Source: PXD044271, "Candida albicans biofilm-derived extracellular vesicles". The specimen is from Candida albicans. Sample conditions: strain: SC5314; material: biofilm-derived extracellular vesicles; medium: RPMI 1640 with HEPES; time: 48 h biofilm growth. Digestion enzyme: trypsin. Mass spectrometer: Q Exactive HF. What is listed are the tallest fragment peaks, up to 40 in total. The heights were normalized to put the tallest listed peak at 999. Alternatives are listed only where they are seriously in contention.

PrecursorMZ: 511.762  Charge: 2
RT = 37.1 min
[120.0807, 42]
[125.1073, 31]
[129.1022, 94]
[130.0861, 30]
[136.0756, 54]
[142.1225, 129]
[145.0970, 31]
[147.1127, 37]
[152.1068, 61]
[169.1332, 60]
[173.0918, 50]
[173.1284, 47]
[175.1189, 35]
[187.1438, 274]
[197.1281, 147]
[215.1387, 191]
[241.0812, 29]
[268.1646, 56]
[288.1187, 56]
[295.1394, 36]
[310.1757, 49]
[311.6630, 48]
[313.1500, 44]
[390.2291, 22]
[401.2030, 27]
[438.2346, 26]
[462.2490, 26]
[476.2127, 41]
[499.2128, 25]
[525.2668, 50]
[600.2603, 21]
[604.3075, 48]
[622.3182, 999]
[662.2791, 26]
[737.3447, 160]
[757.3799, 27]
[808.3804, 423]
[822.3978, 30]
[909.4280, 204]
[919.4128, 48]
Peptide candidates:
1) LTADPSQYK | 99%
Modifications: none | Calculated mass: 1021.5080 Da | Share of listed intensity explained: 83% | Bond coverage: 8 of 8 | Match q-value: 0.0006 | Species: Candida albicans | Order not shown by the fragments: none
Matched peaks:
129.1022: y1-H2O
130.0861: y1-NH3
136.0756: Y immonium
145.0970: internal TA-CO
147.1127: y1
173.0918: internal TA
187.1438: a2
197.1281: b2-H2O
215.1387: b2
268.1646: b3-H2O
288.1187: internal TAD
295.1394: internal PSQ-H2O
310.1757: y2
311.6630: y5 2+
313.1500: internal PSQ
401.2030: b4
438.2346: y3
476.2127: internal PSQY
525.2668: y4
604.3075: y5-H2O
622.3182: y5
737.3447: y6
808.3804: y7
909.4280: y8